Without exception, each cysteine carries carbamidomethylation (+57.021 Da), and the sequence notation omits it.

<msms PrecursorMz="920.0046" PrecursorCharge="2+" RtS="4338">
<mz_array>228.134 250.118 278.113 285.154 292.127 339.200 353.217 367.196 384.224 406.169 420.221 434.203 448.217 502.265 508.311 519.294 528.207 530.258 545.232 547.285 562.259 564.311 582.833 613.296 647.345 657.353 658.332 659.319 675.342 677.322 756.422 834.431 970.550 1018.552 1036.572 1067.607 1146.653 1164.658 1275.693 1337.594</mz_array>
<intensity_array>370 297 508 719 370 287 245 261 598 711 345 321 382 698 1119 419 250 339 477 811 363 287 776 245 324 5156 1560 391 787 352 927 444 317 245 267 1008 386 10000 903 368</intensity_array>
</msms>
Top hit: VGINYQPPTIVPGGDLAK
P(correct): 90%
Modified residues: none
Theoretical neutral mass: 1837.9938 Da
Error: +0.5 ppm
Matched intensity: 79%
Bonds covered: 7 of 17
Peak annotations: 228.134 (internal-IN), 250.118 (internal-NY-CO), 278.113 (internal-NY), 285.154 (internal-GIN), 292.127 (internal-YQ), 367.196 (b4-NH3), 384.224 (b4), 406.169 (internal-NYQ), 448.217 (internal-GINY), 508.311 (internal-PPTIV), 519.294 (a5), 530.258 (b5-NH3), 547.285 (b5), 582.833 (y12++), 647.345 (a6), 657.353 (y7), 675.342 (b6), 756.422 (y8), 970.550 (y10), 1067.607 (y11), 1146.653 (y12-H2O), 1164.658 (y12), 1275.693 (y13-NH3)

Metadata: The material is from Nasonia vitripennis. Digestion: trypsin. Instrument of acquisition: Q Exactive HF.